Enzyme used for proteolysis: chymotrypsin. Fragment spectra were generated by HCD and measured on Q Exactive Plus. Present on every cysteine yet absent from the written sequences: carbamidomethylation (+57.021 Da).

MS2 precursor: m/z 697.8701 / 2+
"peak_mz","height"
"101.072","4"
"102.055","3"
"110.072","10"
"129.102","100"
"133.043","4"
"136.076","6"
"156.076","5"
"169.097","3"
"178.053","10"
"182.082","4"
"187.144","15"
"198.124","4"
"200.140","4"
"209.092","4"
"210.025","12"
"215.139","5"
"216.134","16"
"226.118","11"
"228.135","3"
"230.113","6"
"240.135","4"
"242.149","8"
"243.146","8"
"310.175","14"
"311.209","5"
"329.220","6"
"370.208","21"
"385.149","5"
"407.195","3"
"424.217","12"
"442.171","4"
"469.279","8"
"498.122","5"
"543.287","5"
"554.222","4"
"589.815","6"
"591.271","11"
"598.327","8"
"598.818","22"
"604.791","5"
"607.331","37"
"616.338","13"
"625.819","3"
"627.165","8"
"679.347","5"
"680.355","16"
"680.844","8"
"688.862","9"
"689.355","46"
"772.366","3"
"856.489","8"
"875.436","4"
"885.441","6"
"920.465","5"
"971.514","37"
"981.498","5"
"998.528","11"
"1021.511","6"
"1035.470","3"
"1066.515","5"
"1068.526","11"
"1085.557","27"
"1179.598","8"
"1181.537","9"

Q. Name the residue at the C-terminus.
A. Tyrosine (Y)

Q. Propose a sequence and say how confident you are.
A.
* SKLLREEDNKY | 99%

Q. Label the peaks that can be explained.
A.
689.355,precursor-NH3++
971.514,b8
607.331,b10++
1085.557,b9
598.818,b10-NH3++
216.134,b2
310.175,y2
424.217,y3
1068.526,b9-NH3
688.862,precursor-H2O++
856.489,b7
1179.598,y9
598.327,b10-H2O++
243.146,internal NK
136.076,imm(Y)
329.220,b3
1066.515,y8
311.209,b3-H2O
543.287,b9++
182.082,y1
198.124,b2-H2O
102.055,imm(E)
407.195,y3-NH3

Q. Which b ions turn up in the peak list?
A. b2, b3, b7, b8, b9 and b10.

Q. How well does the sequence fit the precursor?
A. A theoretical m/z of 697.8673 puts the error at +3.9 ppm.

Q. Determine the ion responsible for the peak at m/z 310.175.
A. The identity of the m/z 310.175 peak is y2: the last 2 residues (KY), charge 1+.